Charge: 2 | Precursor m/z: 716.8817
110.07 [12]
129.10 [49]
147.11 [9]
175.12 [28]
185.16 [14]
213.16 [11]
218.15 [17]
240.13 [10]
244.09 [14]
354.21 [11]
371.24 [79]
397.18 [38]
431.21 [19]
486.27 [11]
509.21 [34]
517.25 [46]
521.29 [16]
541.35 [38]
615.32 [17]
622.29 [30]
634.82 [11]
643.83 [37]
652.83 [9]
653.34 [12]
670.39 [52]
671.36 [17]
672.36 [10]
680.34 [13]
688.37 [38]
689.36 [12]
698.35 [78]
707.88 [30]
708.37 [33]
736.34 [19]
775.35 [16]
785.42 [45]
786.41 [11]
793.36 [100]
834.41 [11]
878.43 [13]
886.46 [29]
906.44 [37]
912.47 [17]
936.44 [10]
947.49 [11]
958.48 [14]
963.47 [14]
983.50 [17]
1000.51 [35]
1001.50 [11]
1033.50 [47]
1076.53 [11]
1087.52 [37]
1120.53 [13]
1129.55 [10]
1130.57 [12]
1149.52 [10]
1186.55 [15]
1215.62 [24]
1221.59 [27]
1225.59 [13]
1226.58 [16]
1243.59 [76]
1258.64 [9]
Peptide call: SIREISPEAFQR (highly likely, 90%)
Chemical formula: C62H101N19O20
Calculated mass: 1431.7470 Da
Mass error: +1.3 ppm
Intensity explained: 15%
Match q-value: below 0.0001
Protein: threonine ammonia-lyase (Amuc_0585, B2UPE5)
Residues: 516-527
Stretches of unproven order: S1-R3, S6-E8
Peaks accounted for: 175.12 y1; 521.29 y4; 834.41 y7; 947.49 y8; 1076.53 y9; 486.27 b4; 912.47 b8; 983.50 b9; 1130.57 b10; 1258.64 b11; 1215.62 y10-NH3; 707.88 p-H2O²⁺; 708.37 p-NH3²⁺
Probable second peptide in the scan: HAGQDLNGIGGENTDEGLPVR [z=3] - 371.24 y3; 509.21 b5; 541.35 y5; 622.29 b6; 670.39 y6; 736.34 b7; 793.36 b8; 886.46 y8; 906.44 b9; 1000.51 y9; 1129.55 y10; 1149.52 b12; 1243.59 y12

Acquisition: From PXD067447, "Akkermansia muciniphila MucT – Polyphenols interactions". Organism of origin: Akkermansia muciniphila ATCC BAA-835. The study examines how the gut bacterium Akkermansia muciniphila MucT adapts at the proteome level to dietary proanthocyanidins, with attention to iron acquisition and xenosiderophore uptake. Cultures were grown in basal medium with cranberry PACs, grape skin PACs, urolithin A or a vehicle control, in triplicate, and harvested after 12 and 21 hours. Conditions of this sample: strain: MucT (ATCC BAA-835); material: cells; medium: basal medium; treatment: vehicle control; time: 12 h. The protease used was trypsin. The measurements used Orbitrap Exploris 480 as the mass spectrometer and HCD for fragmentation.